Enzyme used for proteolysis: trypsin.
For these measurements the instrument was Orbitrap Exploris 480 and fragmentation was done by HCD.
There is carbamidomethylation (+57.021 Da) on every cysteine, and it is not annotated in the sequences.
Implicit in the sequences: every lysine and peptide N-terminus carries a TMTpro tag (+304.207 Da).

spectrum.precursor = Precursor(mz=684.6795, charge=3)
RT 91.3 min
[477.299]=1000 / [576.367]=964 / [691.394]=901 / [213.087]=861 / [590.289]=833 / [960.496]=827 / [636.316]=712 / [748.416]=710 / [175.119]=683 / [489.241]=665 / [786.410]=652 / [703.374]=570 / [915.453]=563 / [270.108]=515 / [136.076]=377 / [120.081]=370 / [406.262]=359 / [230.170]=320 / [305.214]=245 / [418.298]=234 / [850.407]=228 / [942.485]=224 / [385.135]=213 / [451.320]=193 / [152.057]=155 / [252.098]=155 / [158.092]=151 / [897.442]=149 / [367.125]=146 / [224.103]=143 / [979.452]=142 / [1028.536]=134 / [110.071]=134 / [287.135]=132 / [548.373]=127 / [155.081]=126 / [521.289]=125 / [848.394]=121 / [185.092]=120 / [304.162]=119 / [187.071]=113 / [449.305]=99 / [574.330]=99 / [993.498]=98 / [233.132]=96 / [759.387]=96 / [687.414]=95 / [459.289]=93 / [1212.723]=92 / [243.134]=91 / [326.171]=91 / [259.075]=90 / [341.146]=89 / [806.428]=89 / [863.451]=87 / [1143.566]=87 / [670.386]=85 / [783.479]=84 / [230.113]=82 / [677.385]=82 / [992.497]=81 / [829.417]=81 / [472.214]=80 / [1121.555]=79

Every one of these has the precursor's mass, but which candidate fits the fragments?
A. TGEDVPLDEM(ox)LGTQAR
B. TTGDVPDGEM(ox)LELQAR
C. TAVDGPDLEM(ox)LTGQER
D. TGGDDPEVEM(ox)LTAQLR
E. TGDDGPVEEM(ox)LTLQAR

Which one? C, TAVDGPDLEM(ox)LTGQER. Ion types: b and y; matched: 3 for A, 2 for B, 13 for C, 2 for D and 2 for E.

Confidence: confident, 99%
Assignments:
- 155.081: int(GP)
- 158.092: y1-NH3
- 175.119: y1
- 185.092: int(PD-CO)
- 213.087: int(PD)
- 243.134: int(LE)
- 270.108: int(DGP)
- 287.135: y2-NH3
- 304.162: y2
- 305.214: cleaved tag
- 326.171: int(PDL)
- 385.135: int(DGPD)
- 406.262: b1
- 449.305: a2
- 459.289: b2-H2O
- 472.214: y4-NH3
- 477.299: b2
- 489.241: y4
- 548.373: a3
- 576.367: b3
- 590.289: y5
- 691.394: b4
- 703.374: y6
- 748.416: b5
- 786.410: y7-CH4SO
- 850.407: y7
- 915.453: y8-CH4SO
- 942.485: b7-H2O
- 960.496: b7
- 979.452: y8
- 1028.536: y9-CH4SO
- 1143.566: y10-CH4SO